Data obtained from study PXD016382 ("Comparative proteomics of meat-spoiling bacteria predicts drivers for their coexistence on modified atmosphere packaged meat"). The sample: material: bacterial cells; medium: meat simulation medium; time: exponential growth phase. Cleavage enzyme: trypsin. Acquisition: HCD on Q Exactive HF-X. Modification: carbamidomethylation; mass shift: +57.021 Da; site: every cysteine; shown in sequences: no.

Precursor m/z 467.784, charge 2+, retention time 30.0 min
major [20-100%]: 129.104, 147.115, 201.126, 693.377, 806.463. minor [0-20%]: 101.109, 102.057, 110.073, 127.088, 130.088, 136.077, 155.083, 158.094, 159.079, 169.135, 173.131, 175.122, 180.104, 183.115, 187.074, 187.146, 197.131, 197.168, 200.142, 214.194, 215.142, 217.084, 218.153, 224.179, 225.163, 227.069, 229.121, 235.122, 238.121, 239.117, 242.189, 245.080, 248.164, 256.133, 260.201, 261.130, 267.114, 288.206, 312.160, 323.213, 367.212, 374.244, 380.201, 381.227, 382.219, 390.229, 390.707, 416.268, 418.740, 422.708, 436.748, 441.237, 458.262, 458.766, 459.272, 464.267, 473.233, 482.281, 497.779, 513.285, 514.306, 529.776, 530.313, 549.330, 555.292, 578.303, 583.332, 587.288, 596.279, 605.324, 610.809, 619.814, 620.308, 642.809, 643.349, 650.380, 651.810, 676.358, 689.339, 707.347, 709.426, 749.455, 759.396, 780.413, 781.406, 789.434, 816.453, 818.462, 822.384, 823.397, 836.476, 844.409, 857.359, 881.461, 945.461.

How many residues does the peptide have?
Length: 8 residues.

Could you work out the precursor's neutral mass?
The expression (m/z − 1.00728) × 2 evaluates to 933.553 Da.

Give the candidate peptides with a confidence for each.
KLYNGALR
Probability: 99%

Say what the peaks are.
101.109 [a1]; 136.077 [imm(Y)]; 158.094 [y1-NH3]; 175.122 [y1]; 214.194 [a2]; 224.179 [b2-H2O]; 225.163 [b2-NH3]; 242.189 [b2]; 288.206 [y2]; 416.268 [y4]; 459.272 [precursor-NH3(2+)]; 513.285 [y5-NH3]; 530.313 [y5]; 693.377 [y6]; 789.434 [y7-NH3]; 806.463 [y7]
Another precursor seems to contribute: VEDLTHEGM[Oxidation]GVAK/3 at m/z 467.90, with 147.115 [y1]; 218.153 [y2]; 229.121 [b2]; 374.244 [y4]; 578.303 [y6]; 707.347 [y7]; 844.409 [y8]; 945.461 [y9]